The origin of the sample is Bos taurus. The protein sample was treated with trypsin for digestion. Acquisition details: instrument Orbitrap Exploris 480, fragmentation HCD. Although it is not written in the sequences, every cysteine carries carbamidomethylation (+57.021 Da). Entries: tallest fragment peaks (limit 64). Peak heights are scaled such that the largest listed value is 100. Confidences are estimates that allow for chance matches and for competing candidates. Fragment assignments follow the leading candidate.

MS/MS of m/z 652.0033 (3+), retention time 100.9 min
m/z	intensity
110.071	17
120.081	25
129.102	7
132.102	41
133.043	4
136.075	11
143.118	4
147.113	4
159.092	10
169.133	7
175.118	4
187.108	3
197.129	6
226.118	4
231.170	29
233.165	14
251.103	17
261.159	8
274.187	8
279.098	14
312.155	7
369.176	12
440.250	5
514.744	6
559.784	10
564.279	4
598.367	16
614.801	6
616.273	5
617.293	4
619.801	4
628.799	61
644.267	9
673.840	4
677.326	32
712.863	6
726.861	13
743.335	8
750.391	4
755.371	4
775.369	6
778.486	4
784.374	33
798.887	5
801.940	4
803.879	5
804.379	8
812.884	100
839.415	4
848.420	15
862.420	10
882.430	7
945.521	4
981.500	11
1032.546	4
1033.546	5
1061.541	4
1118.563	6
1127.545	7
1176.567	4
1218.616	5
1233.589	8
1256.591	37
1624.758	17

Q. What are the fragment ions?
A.
132.102,y1
231.170,y2
279.098,b2
644.267,b5
743.335,b6
514.744,b8²⁺
1127.545,b9
564.279,b9²⁺
1256.591,b10
628.799,b10²⁺
677.326,b11²⁺
726.861,b12²⁺
784.374,b13²⁺
1624.758,b14
812.884,b14²⁺
862.420,b15²⁺
775.369,b13-H2O²⁺
803.879,b14-H2O²⁺
251.103,a2
616.273,a5
169.133,internal-PV-CO
197.129,internal-PV
312.155,internal-PVD
369.176,internal-PVDG
110.071,imm. H
136.075,imm. Y
804.379,b14-H2O²⁺ isotope

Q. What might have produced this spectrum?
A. DYIDHVERVEPVDGVVL
How sure: 0.99

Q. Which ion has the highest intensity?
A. m/z 812.884 corresponds to b14²⁺, i.e. the first 14 residues (DYIDHVERVEPVDG), charge 2+.

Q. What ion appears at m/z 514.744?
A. For m/z 514.744, the assignment is b8²⁺: the first 8 residues (DYIDHVER), charge 2+.